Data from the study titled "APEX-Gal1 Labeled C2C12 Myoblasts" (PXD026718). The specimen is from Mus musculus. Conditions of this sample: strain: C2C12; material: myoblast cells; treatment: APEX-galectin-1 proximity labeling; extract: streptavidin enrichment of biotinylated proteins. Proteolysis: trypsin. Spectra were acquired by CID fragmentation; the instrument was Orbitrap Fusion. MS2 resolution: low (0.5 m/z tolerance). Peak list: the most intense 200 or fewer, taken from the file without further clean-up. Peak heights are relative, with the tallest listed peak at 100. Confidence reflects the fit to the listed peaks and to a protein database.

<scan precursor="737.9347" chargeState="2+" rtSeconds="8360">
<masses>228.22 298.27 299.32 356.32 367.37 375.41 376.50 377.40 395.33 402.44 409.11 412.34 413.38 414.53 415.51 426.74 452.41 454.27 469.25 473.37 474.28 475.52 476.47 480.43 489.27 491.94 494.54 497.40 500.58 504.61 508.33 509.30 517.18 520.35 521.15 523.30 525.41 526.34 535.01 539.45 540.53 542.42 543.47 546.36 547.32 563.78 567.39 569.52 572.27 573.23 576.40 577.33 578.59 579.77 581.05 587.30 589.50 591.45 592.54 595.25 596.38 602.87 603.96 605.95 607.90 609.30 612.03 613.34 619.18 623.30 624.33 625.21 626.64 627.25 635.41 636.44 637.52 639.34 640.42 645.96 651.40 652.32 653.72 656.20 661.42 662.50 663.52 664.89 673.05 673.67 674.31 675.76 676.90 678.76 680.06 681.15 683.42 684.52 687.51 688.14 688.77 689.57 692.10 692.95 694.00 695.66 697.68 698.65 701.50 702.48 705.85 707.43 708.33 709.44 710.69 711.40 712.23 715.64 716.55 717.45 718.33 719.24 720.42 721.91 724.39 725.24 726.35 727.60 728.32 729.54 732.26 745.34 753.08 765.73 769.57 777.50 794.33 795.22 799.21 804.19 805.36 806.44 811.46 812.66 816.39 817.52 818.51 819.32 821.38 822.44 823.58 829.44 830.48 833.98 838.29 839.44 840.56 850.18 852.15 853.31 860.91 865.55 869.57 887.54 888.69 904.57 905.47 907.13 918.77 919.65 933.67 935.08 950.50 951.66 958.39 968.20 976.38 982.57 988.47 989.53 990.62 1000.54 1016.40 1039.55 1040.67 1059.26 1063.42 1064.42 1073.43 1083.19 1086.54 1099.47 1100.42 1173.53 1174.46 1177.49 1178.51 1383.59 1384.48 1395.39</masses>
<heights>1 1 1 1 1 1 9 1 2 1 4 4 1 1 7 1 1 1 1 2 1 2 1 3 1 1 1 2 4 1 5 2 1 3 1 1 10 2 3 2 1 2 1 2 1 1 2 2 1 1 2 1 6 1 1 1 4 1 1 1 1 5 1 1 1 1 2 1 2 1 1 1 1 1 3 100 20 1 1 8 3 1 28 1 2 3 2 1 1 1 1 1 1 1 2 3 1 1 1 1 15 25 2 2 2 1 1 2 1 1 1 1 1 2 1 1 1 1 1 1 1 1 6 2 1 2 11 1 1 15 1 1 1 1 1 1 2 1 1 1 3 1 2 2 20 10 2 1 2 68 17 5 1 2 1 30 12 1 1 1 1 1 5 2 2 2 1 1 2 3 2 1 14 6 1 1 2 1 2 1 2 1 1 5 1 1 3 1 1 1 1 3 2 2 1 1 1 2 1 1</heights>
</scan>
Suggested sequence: AILNLQWPYK[TMT6plex]
Estimated confidence: 99%
Modifications: a TMT 6/10/11-plex tag on K10
Matched intensity: 52%
Bond coverage: 8 of 9
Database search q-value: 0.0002
From protein: Integrin alpha-V (Itgav, P43406)
Taxon: Mus musculus
Precursor neutral mass: 1473.855 Da
Interpreted peaks: {"636.44": "y3", "822.44": "y4", "839.44": "b7", "653.72": "b6", "637.52": "y3 isotope", "823.58": "y4 isotope", "950.50": "y5", "840.56": "b7 isotope", "525.41": "b5", "376.50": "y1", "645.96": "y8 2+", "951.66": "y5 isotope", "508.33": "b5-NH3", "589.50": "y7 2+", "412.34": "b4", "635.41": "b6-H2O", "919.65": "b8-NH3", "1099.47": "b9", "526.34": "b5 isotope", "821.38": "b7-H2O", "539.45": "y2", "509.30": "b5-NH3 isotope", "1100.42": "b9 isotope", "377.40": "y1 isotope", "413.38": "b4 isotope"}